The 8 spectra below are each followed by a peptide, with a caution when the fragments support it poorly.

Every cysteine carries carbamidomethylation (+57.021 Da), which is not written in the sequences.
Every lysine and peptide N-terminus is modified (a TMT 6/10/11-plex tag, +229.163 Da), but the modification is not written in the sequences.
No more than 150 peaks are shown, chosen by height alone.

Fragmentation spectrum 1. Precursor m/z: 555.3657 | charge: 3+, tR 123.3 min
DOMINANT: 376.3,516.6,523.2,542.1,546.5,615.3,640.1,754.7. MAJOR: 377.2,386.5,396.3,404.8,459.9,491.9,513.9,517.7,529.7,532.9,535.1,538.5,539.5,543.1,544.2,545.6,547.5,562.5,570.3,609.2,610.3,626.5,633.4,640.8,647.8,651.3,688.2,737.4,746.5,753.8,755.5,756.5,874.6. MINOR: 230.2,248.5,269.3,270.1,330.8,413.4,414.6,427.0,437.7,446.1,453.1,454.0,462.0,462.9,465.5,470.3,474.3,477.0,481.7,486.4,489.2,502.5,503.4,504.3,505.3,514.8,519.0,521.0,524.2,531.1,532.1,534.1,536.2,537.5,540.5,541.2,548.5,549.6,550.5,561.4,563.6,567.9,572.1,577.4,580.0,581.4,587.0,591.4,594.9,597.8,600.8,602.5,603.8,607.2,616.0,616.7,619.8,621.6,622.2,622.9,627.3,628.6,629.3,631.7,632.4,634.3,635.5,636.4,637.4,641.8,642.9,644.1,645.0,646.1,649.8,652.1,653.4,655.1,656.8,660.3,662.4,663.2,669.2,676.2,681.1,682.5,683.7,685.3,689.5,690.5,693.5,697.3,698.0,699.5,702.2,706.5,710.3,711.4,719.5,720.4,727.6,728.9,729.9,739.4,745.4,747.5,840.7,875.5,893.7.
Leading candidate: KIAFIAWK, 95%
Modifications: only the fixed ones
Error: -2.5 ppm
Peak assignments: 376.3 y1, 377.2 y1 13C, 386.5 b3 2+, 459.9 b4 2+, 516.6 b5 2+, 539.5 y7 2+, 615.3 y3-H2O, 633.4 y3, 634.3 y3 13C, 746.5 y4, 747.5 y4 13C, 893.7 y5

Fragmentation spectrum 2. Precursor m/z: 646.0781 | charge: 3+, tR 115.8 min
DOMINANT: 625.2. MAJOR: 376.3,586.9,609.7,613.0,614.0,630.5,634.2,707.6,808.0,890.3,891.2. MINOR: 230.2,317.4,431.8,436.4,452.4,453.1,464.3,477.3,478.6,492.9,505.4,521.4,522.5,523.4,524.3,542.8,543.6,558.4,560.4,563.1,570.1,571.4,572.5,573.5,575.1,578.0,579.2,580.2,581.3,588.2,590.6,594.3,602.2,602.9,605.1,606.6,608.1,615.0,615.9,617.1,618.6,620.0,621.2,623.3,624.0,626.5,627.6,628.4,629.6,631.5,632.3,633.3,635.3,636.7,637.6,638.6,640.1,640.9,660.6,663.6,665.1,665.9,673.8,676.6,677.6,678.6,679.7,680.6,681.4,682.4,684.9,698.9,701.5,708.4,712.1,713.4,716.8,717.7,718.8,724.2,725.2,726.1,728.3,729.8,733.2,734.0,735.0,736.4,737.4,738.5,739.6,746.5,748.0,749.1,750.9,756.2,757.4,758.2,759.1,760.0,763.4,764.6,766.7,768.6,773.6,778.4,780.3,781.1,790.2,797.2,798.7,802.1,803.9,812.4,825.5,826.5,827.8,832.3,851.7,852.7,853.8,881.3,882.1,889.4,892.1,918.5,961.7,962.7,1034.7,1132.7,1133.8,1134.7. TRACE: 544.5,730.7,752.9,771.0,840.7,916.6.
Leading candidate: GKLNITSLQFK, 99%
Modifications: only the fixed ones
Error: -0.1 ppm
Peak assignments: 376.3 y1, 436.4 b4 2+, 492.9 b5 2+, 523.4 y2, 543.6 b6 2+, 578.0 b7-H2O 2+, 586.9 b7 2+, 707.6 b9 2+, 764.6 y4, 781.1 b10 2+, 825.5 y10 2+

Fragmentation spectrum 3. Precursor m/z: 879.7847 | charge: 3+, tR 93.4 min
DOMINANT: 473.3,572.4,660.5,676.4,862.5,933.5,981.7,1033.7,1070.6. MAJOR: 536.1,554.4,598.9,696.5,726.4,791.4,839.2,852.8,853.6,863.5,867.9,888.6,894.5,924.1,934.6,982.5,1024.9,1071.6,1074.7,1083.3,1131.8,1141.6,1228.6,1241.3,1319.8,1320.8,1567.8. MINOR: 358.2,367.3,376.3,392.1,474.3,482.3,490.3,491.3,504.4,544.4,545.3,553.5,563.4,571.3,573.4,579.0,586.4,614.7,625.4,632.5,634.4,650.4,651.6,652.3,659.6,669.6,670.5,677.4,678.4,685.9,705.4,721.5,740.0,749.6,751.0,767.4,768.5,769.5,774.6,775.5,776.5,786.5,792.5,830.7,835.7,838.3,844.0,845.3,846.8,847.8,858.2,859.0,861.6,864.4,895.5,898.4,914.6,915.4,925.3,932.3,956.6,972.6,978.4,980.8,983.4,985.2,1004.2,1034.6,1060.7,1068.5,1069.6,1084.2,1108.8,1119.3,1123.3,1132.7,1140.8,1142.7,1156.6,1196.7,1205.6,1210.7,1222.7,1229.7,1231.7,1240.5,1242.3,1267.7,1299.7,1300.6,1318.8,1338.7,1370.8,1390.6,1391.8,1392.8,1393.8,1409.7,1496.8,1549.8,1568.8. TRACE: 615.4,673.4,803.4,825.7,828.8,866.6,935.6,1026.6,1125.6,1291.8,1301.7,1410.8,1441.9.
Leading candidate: QDVPGPASSGAAAASAHAADWNK, 99%
Modifications: only the fixed ones
Error: -1.0 ppm
Peak assignments: 358.2 b1, 376.3 y1, 473.3 b2, 474.3 b2 13C, 490.3 y2, 491.3 y2 13C, 536.1 y7 2+, 544.4 a3, 554.4 b3-H2O, 572.4 b3, 573.4 b3 13C, 598.9 b11 2+, 625.4 b12-H2O 2+, 634.4 b12 2+, 650.4 y10 2+, 676.4 y3, 677.4 y3 13C, 685.9 y11 2+, 696.5 b14-H2O 2+, 705.4 b14 2+, 721.5 y12 2+, 726.4 b5, 740.0 b15-H2O 2+, 791.4 y4, 792.5 y4 13C, 852.8 b17 2+, 862.5 y5, 863.5 y5 13C, 888.6 b18 2+, 894.5 b7, 895.5 b7 13C, 924.1 b19 2+, 933.5 y6, 934.6 y6 13C, 956.6 y18 2+, 981.7 b20 2+, 985.2 y19 2+, 1033.7 y20 2+, 1068.5 b9, 1069.6 b9 13C, 1070.6 y7, 1071.6 y7 13C, 1074.7 b21 2+, 1083.3 y21 2+, 1125.6 b10, 1131.8 b22 2+ or y22-H2O 2+, 1140.8 y22 2+, 1141.6 y8, 1142.7 y8 13C, 1196.7 b11, 1210.7 y9-H2O, 1228.6 y9, 1229.7 y9 13C, 1267.7 b12, 1299.7 y10, 1300.6 y10 13C, 1338.7 b13, 1370.8 y11, 1409.7 b14, 1410.8 b14 13C, 1441.9 y12, 1496.8 b15, 1567.8 b16, 1568.8 b16 13C

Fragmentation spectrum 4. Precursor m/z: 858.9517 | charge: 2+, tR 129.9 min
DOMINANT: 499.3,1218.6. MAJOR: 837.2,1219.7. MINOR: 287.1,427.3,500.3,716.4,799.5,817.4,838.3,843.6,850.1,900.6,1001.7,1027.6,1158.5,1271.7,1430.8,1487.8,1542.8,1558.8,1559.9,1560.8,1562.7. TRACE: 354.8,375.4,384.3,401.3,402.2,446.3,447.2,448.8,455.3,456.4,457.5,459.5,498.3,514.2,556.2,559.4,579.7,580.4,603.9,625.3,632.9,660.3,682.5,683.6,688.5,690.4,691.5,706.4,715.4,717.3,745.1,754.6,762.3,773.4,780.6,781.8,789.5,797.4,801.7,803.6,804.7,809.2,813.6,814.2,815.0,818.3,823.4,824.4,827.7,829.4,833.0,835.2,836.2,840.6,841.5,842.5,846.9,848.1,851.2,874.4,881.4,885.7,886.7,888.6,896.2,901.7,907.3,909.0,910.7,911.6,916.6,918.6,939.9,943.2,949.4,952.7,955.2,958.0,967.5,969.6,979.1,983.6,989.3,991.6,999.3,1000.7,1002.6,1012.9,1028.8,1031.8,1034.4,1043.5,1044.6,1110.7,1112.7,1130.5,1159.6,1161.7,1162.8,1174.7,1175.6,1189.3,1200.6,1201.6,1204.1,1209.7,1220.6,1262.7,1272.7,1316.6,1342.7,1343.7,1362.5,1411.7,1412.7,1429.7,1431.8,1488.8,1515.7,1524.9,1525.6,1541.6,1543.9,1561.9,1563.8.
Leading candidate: GPDGCTPLMLASLR, 99%
Modifications: only the fixed ones
Error: -0.8 ppm
Peak assignments: 287.1 b1, 499.3 b3, 500.3 b3 13C, 559.4 y5, 690.4 y6, 691.5 y6 13C, 716.4 b5, 717.3 b5 13C, 789.5 a6, 799.5 b6-H2O, 817.4 b6, 818.3 b6 13C, 850.1 precursor-H2O 2+, 900.6 y8, 901.7 y8 13C, 983.6 y9-H2O, 1001.7 y9, 1002.6 y9 13C, 1027.6 b8, 1028.8 b8 13C, 1158.5 b9, 1159.6 b9 13C, 1161.7 y10, 1162.8 y10 13C, 1218.6 y11, 1219.7 y11 13C, 1271.7 b10, 1272.7 b10 13C, 1342.7 b11, 1343.7 b11 13C, 1429.7 b12, 1430.8 y13, 1431.8 y13 13C, 1524.9 b13-H2O, 1542.8 b13, 1543.9 b13 13C

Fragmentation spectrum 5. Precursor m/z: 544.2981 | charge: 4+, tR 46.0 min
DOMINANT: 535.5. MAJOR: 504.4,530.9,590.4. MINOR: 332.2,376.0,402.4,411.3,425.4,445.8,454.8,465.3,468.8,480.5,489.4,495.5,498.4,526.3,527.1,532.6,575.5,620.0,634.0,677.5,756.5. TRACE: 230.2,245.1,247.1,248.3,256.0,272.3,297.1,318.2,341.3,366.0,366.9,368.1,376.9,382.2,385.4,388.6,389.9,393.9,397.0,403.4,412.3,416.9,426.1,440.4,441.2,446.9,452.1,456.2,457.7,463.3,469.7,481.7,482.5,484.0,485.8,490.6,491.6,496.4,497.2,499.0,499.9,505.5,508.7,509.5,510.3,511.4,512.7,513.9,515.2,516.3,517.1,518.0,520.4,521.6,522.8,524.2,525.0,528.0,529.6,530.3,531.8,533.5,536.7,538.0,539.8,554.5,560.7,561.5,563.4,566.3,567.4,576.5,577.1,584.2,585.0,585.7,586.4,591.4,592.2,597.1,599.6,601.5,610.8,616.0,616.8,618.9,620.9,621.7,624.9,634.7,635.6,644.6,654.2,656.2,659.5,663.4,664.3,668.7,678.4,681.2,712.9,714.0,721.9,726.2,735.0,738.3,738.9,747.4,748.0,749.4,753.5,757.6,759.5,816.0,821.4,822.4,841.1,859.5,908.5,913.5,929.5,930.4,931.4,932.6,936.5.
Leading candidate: HQPASASSTAASPAHPAK, 99%
Modifications: only the fixed ones
Error: -0.6 ppm
Peak assignments: 468.8 y7 2+, 504.4 y8 2+, 526.3 y3-H2O, 530.9 y9-H2O 2+, 575.5 b10-H2O 2+ or b3-NH3, 590.4 y10 2+, 634.0 y11 2+, 677.5 y12 2+, 712.9 y13 2+, 756.5 y14 2+

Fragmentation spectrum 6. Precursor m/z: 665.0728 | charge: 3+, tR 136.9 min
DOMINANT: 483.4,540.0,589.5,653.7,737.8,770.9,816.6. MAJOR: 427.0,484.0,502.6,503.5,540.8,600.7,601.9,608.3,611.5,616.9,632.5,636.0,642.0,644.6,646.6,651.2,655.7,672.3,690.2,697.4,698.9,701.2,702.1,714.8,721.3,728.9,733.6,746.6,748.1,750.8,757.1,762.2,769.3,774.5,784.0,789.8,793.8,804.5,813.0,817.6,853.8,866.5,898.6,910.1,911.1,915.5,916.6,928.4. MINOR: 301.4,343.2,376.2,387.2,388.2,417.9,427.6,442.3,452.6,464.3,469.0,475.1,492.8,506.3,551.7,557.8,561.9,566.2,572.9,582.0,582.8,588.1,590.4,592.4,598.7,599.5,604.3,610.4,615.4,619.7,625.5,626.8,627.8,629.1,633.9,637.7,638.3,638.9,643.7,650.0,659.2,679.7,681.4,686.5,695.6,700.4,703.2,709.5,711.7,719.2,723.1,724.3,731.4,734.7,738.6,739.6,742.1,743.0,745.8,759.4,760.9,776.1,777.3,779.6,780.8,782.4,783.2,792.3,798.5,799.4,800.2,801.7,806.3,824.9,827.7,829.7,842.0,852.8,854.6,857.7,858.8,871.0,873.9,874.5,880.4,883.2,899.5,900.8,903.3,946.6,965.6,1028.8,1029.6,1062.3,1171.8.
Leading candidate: HLTGTLILVNSLDVLR, 99%
Modifications: only the fixed ones
Error: +1.6 ppm
Peak assignments: 387.2 y3, 483.4 b7 2+, 502.6 y4, 503.5 y4 13C, 540.0 b8 2+, 589.5 b9 2+, 615.4 y5, 638.3 b4, 646.6 b10 2+, 690.2 b11 2+, 746.6 b12 2+, 804.5 b13 2+, 816.6 y7, 817.6 y7 13C, 853.8 b14 2+, 910.1 b15 2+, 915.5 y8, 916.6 y8 13C, 965.6 b7

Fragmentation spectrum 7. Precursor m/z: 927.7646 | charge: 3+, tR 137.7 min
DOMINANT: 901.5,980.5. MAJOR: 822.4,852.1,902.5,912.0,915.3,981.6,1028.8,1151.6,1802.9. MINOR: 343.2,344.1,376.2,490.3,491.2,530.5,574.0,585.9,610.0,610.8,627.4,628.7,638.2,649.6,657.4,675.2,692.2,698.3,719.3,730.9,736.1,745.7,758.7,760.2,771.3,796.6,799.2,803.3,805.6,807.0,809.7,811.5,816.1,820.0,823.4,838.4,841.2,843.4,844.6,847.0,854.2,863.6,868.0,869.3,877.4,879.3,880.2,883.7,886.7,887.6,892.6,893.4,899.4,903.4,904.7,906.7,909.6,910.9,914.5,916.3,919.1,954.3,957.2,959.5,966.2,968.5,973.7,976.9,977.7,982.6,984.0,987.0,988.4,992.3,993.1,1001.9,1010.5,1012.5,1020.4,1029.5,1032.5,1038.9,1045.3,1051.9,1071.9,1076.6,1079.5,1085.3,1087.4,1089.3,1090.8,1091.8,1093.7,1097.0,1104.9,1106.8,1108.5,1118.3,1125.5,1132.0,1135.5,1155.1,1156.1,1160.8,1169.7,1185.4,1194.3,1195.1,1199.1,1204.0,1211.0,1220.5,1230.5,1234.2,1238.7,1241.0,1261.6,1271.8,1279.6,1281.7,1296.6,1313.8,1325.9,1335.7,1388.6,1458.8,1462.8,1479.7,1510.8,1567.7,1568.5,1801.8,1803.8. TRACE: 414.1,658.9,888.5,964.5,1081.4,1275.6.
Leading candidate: LFPEFDDSDYDEVPEEGPGAPAR, 75%
Peak assignments: 343.2 y3 or b1, 490.3 b2, 491.2 b2 13C, 852.1 b12 2+, 863.6 b5, 892.6 b13-H2O 2+, 901.5 b13 2+, 980.5 y10, 981.6 y10 13C, 1079.5 y11, 1093.7 b7, 1156.1 b18 2+, 1220.5 y22 2+ or b20 2+, 1458.8 b10, 1801.8 b13

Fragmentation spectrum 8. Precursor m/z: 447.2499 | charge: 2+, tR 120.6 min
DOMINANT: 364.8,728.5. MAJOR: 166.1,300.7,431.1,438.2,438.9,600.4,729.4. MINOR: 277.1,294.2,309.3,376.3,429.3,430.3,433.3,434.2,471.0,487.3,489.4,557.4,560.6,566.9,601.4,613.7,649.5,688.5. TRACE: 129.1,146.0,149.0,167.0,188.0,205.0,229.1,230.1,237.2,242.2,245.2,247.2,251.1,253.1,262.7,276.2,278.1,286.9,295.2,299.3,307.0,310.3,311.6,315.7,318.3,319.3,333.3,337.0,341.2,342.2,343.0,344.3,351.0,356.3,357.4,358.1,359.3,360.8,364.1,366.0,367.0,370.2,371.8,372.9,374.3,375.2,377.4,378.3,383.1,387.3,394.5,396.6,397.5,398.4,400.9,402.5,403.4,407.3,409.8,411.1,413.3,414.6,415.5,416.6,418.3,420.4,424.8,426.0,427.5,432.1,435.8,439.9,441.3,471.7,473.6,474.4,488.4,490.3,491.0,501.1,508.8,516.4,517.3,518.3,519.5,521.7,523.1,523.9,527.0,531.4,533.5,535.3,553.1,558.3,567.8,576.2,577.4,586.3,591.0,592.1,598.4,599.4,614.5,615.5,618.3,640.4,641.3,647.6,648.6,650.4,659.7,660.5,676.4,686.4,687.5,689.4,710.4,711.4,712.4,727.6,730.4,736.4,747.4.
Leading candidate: unidentified

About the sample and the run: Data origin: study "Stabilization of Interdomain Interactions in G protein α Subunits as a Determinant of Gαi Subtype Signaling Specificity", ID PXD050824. The sample is from Homo sapiens. Peptides were produced with trypsin as the protease. Spectra were recorded on Orbitrap Fusion using CID fragmentation. Fragment masses are of low resolution, good to about 0.5 m/z.